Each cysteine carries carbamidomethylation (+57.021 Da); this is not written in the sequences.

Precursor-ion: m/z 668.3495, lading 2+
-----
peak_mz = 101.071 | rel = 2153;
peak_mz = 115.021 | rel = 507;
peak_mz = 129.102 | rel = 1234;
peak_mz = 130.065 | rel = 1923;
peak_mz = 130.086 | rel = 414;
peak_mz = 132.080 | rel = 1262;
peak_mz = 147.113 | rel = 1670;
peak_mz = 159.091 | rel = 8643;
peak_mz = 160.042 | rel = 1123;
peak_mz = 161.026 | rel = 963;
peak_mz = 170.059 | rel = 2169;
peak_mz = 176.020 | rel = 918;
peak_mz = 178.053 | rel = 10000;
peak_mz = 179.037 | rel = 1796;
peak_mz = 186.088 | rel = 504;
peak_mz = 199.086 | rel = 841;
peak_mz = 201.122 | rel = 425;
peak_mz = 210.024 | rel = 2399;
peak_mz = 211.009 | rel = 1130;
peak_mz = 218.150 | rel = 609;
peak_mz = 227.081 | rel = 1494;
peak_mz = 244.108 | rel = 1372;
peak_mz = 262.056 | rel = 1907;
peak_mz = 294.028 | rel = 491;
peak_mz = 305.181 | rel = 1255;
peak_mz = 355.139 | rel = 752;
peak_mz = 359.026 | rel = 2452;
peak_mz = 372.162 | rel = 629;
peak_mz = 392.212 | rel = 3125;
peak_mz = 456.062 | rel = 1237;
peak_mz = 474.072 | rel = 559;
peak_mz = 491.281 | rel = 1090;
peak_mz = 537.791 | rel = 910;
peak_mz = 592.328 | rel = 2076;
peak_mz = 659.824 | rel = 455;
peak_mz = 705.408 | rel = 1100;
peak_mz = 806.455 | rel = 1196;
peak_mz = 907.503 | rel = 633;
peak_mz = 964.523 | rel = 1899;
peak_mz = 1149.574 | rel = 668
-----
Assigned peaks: y1 +K 147.11 | y2 +A 218.15 | y3 +S 305.18 | y4 +S 392.21 | y5 +V 491.28 | y6 +T 592.33 | y7 +I 705.41 | y8 +T 806.46 | y9 +T 907.50 | y10 +G 964.52 | b2 +WG 244.11 | b3 +Q 372.16 | y1-H2O 129.10 | y1-NH3 130.09 | y2-NH3 201.12 | y11-H2O²⁺ 537.79 | b3-NH3 355.14 | precursor-NH3²⁺ 659.82 | GQ internal 186.09 | immonium Q 101.07 | immonium W 159.09
Sequence: WGQGTTITVSSAK
Match confidence: 0.50
Close rivals: WGQGTTLTVSSAK (prob. 0.50)
These differ only by I and L, which have the same mass.

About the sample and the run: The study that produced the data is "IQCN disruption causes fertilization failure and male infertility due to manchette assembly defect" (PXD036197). Sample from Mus musculus. Recorded for this sample: strain: C57BL/6J; material: testis; time: 8 weeks of age; extract: calmodulin immunoprecipitation eluate. Enzyme: trypsin. The data come from Q Exactive HF. Note that fragments of known charge are reported as if singly charged.